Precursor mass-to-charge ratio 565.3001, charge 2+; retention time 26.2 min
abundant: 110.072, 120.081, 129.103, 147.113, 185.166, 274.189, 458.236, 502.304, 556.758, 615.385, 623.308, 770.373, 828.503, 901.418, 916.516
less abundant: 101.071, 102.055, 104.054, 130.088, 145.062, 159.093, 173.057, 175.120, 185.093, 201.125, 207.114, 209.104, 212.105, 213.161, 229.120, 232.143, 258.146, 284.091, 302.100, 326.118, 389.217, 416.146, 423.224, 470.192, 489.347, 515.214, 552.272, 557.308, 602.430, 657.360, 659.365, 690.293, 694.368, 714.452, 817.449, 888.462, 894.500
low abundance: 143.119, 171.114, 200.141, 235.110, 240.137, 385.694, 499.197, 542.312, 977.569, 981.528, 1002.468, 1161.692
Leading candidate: DGENVLLDVR - high
Modified residues: none
Monoisotopic mass: 1128.5775 Da
Mass error: +7.2 ppm
Bond coverage: 8 of 9
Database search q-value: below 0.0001
Source protein: ABC transporter (DEACI_2835, A0A8S0WGT0)
Organism: Acididesulfobacillus acetoxydans
Order taken from the database: D1-G2
Annotated peaks: 102.055 -> imm(E); 145.062 -> a_2; 173.057 -> b_2; 175.120 -> y_1; 274.189 -> y_2; 284.091 -> b_3-18; 302.100 -> b_3; 389.217 -> y_3; 416.146 -> b_4; 502.304 -> y_4; 515.214 -> b_5; 615.385 -> y_5; 714.452 -> y_6; 828.503 -> y_7
Another precursor seems to contribute: QTMFAEFEK (2+, m/z 565.77): 147.113 -> y_1; 423.224 -> y_3; 552.272 -> y_4; 623.308 -> y_5; 770.373 -> y_6; 901.418 -> y_7; 1002.468 -> y_8

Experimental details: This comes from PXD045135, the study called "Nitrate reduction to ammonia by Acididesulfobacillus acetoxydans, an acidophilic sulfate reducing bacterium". Derived from Acididesulfobacillus acetoxydans. Conditions of this sample: strain: DSM 29876; material: cells; medium: anoxic basal medium with glycerol and yeast extract; time: mid-exponential phase; treatment: nitrate as electron acceptor (20 mM nitrate). The protease here was trypsin. Fragmentation was carried out by HCD, with Orbitrap Exploris 480 as the instrument.